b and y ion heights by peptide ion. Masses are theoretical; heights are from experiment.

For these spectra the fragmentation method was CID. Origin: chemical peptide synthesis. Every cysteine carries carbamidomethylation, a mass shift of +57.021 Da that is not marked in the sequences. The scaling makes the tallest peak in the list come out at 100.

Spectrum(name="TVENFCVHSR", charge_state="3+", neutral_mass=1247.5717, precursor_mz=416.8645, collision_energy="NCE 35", mass=[131.579, 175.119, 200.109, 201.123, 249.643, 262.151, 329.658, 330.166, 399.210, 403.192, 444.209, 460.214, 494.221, 498.278, 524.735, 537.737, 574.269, 591.277, 658.309, 751.308, 805.377, 850.376, 919.420], intensity=[1, 1, 1, 9, 1, 1, 1, 1, 3, 1, 1, 4, 1, 1, 100, 1, 2, 1, 1, 1, 1, 1, 1], annotation=["y2^2", "y1", "y3^2", "b2", "y4^2", "y2", "y5^2", "b3", "y3", "y6^2", "b4", "y7^2", "b8^2", "y4", "y8^2", "b9^2", "y9^2", "b5", "y5", "b6", "y6", "b7", "y7"])

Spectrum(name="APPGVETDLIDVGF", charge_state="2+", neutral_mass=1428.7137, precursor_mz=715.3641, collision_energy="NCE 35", mass=[223.108, 266.150, 322.176, 323.171, 422.240, 437.203, 550.287, 551.282, 652.330, 663.371, 767.357, 778.398, 879.446, 880.441, 993.525, 1008.488, 1107.557, 1108.552, 1164.578, 1207.620, 1261.631, 1264.642], intensity=[21, 1, 6, 1, 11, 25, 10, 6, 3, 4, 4, 3, 3, 16, 68, 6, 1, 51, 1, 100, 1, 12], annotation=["y2", "b3", "y3", "b4", "b5", "y4", "y5", "b6", "b7", "y6", "b8", "y7", "y8", "b9", "b10", "y9", "y10", "b11", "y11", "b12", "y12", "b13"])

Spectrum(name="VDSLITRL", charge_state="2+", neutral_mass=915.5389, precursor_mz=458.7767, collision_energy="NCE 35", mass=[132.102, 215.103, 288.203, 302.135, 308.213, 351.729, 389.251, 393.229, 409.243, 415.219, 502.335, 528.303, 615.419, 629.350, 702.451, 785.452, 817.478], intensity=[7, 33, 15, 14, 1, 5, 70, 96, 18, 41, 100, 26, 12, 5, 88, 49, 12], annotation=["y1", "b2", "y2", "b3", "y5^2", "y6^2", "y3", "b7^2", "y7^2", "b4", "y4", "b5", "y5", "b6", "y6", "b7", "y7"])

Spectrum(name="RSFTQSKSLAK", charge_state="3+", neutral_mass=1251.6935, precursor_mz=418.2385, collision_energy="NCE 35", mass=[122.574, 147.113, 166.121, 196.108, 218.150, 244.140, 246.632, 273.684, 310.661, 317.200, 331.234, 354.177, 381.229, 391.209, 418.225, 418.266, 431.753, 461.741, 492.257, 505.287, 518.283, 546.361, 548.803, 553.801, 620.315, 633.393, 707.347, 761.452, 835.442, 862.499, 922.474, 1009.568, 1035.558, 1096.600], intensity=[1, 49, 2, 1, 29, 15, 9, 4, 10, 31, 9, 17, 25, 76, 7, 7, 5, 20, 78, 33, 26, 44, 20, 100, 86, 99, 52, 7, 9, 1, 2, 1, 1, 1], annotation=["b2^2", "y1", "y3^2", "b3^2", "y2", "b2", "b4^2", "y5^2", "b5^2", "y6^2", "y3", "b6^2", "y7^2", "b3", "b7^2", "y4", "y8^2", "b8^2", "b4", "y9^2", "b9^2", "y5", "y10^2", "b10^2", "b5", "y6", "b6", "y7", "b7", "y8", "b8", "y9", "b9", "y10"])

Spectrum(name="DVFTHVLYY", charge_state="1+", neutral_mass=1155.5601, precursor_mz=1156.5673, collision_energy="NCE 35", mass=[345.145, 362.171, 458.229, 463.219, 557.297, 600.278, 694.356, 699.346, 795.404, 812.430, 942.472, 975.493, 1041.540], intensity=[1, 1, 1, 1, 1, 18, 4, 65, 4, 71, 3, 100, 3], annotation=["y2", "b3", "y3", "b4", "y4", "b5", "y5", "b6", "y6", "b7", "y7", "b8", "y8"])

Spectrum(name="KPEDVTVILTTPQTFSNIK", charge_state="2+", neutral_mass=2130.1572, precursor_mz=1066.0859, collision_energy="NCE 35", mass=[355.198, 374.240, 461.272, 470.225, 498.292, 518.277, 569.293, 599.340, 608.340, 625.343, 647.866, 670.341, 709.388, 711.896, 731.419, 762.419, 769.409, 831.477, 837.446, 879.470, 882.493, 888.991, 934.499, 936.491, 953.512, 993.033, 995.577, 1002.038, 1035.547, 1096.625, 1136.595, 1197.672, 1249.679, 1294.725, 1362.763, 1422.784, 1461.831, 1523.832, 1562.879, 1661.947, 1670.900, 1757.932, 1776.974, 1871.975, 1906.017, 1985.059], intensity=[2, 1, 5, 7, 1, 1, 15, 1, 5, 1, 1, 11, 8, 1, 1, 1, 47, 1, 4, 1, 59, 1, 100, 3, 2, 6, 55, 2, 61, 32, 83, 43, 98, 1, 84, 4, 20, 3, 29, 12, 5, 2, 11, 2, 6, 1], annotation=["b3", "y3", "y4", "b4", "b9^2", "y9^2", "b5", "b11^2", "y5", "y11^2", "b12^2", "b6", "y6", "b13^2", "y13^2", "b14^2", "b7", "y15^2", "y7", "b16^2", "b8", "y16^2", "y8", "b17^2", "y17^2", "b18^2", "b9", "y18^2", "y9", "b10", "y10", "b11", "y11", "b12", "y12", "b13", "y13", "b14", "y14", "y15", "b15", "b16", "y16", "b17", "y17", "b18"])

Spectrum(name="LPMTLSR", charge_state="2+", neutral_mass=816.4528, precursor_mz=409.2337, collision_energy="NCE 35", mass=[175.119, 211.144, 262.151, 304.165, 342.185, 352.692, 375.235, 443.232, 476.283, 556.316, 607.323, 643.348, 704.376], intensity=[1, 7, 3, 5, 2, 100, 6, 1, 15, 1, 32, 1, 14], annotation=["y1", "b2", "y2", "y5^2", "b3", "y6^2", "y3", "b4", "y4", "b5", "y5", "b6", "y6"])